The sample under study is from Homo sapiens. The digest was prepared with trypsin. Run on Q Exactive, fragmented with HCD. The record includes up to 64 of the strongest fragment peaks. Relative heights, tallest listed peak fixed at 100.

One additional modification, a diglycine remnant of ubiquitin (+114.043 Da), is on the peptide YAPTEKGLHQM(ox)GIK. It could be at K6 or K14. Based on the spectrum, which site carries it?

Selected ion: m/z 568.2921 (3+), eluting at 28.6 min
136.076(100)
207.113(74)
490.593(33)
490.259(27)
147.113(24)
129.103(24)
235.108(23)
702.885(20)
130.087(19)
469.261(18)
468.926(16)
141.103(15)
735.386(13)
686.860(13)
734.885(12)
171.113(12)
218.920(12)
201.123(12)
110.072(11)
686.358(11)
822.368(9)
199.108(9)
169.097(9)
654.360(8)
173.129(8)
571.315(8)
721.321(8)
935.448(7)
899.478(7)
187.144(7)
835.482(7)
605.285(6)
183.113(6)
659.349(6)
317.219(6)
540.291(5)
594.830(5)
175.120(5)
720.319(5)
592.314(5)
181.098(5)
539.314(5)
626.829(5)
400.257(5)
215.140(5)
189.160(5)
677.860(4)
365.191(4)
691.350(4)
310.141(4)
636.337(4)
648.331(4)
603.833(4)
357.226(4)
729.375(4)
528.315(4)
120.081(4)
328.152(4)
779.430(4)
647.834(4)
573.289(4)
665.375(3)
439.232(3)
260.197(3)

The site is K6: YAPTEK(gg)GLHQM(ox)GIK. It is K6, and not K14, that fits y1 at 147.113, y3 at 317.219 and y8 at 899.478.

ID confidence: near certain, 99%
Fragment ions:
- y1, 147.113
- y2, 260.197
- y3, 317.219
- y5, 592.314
- y6, 729.375
- y6++, 365.191
- y8, 899.478
- y9++, 571.315
- y11++, 686.358
- y12++, 734.885
- y12+++, 490.259
- b2, 235.108
- y1-H2O, 129.103
- y1-NH3, 130.087
- y4-CH4SO, 400.257
- y5-CH4SO, 528.315
- y6-CH4SO, 665.375
- y8-CH4SO, 835.482
- y9-CH4SO++, 539.314
- y10-H2O++, 626.829
- y11-CH4SO++, 654.360
- y12-CH4SO++, 702.885
- a2, 207.113
- internal AP-CO, 141.103
- internal AP, 169.097
- internal GL, 171.113
- internal PT-H2O, 181.098
- internal PT, 199.108
- internal PTE-H2O, 310.141
- internal PTE, 328.152
- imm H, 110.072
- imm Y, 136.076
- y12+++ isotope, 490.593
- y11++ isotope, 686.860
- y12++ isotope, 735.386